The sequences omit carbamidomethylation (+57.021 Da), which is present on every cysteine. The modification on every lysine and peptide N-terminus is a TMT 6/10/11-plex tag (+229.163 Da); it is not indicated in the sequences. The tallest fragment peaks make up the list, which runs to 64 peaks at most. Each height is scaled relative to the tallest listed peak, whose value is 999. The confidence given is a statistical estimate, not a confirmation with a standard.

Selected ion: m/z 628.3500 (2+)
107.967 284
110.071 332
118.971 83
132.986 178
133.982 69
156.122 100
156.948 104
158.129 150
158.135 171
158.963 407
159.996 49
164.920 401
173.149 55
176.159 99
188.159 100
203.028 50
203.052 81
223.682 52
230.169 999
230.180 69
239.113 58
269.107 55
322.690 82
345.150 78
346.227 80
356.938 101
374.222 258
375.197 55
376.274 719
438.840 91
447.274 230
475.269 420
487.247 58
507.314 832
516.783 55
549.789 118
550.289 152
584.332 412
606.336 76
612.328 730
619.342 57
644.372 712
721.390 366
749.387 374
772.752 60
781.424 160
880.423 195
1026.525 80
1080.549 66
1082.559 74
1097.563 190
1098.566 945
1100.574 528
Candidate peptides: {"GSTHHMK": 0.98}
Monoisotopic mass: 1254.6909 Da; Matched intensity: 57%; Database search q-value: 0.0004; Precursor neutral mass: 1254.685 Da; Order taken from the database: G1-S2
Fragment assignments: cleaved tag 230.17 | y2 507.31 | b4 612.33 | y1 376.27 | y3 644.37 | b3 475.27 | a4 584.33 | b5 749.39 | a5 721.39 | imm(H) 110.07 | b2 374.22 | a3 447.27 | b6 880.42 | y4 781.42 | a2 346.23 | internal TH 239.11 | precursor-H2O(2+) 619.34 | b5(2+) 375.20 | internal HM 269.11

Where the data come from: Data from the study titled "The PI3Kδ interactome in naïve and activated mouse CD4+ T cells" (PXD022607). The sample is from Mus musculus. Sample conditions: material: CD4+ T cell blasts; extract: streptavidin affinity purification; mixed: p110δ-AviTag vs control pull-down, unstimulated vs TCR-stimulated. Digestion of the proteins employed trypsin. The spectra come from Q Exactive Plus, and fragmentation was by HCD.